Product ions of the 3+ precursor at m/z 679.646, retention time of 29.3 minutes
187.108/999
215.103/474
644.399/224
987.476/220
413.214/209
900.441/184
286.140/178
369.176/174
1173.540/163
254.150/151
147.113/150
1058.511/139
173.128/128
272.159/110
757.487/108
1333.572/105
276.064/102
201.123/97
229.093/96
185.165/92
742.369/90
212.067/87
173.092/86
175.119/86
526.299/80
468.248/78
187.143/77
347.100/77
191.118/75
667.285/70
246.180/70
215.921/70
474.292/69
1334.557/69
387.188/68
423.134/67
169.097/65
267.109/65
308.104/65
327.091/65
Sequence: DVATVAFC(cam)DASGTSEIHEK
P(correct): 0.99
Lower-ranked matches: none found
Elemental formula: C85H133N23O33S | Calculated mass: 2035.9157 Da | Intensity explained: 78% | From protein: Subfamily S1B unassigned peptidase S01 family (EmuJ_001081400, A0A068YE95)
Peak assignments: a2 187.108 | b2 215.103 | y9 987.476 | y3 413.214 | y8 900.441 | b3 286.140 | b4-H2O 369.176 | y11 1173.540 | internal VAT-H2O 254.150 | y1 147.113 | y10 1058.511 | internal TV-CO 173.128 | internal VAT 272.159 | y12 1333.572 | internal C(cam)D 276.064 | internal TV 201.123 | y6 742.369 | internal AT 173.092 | y4 526.299 | b5-H2O 468.248 | internal C(cam)DA 347.100 | y12++ 667.285 | b4 387.188 | internal FC(cam)D 423.134 | internal HE 267.109 | internal FC(cam) 308.104

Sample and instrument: Material from Echinococcus multilocularis was analysed. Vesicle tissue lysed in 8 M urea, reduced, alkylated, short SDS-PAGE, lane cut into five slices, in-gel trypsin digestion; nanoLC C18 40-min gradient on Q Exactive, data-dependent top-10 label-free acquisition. Protease for the digest: trypsin. Fragmentation was done with HCD.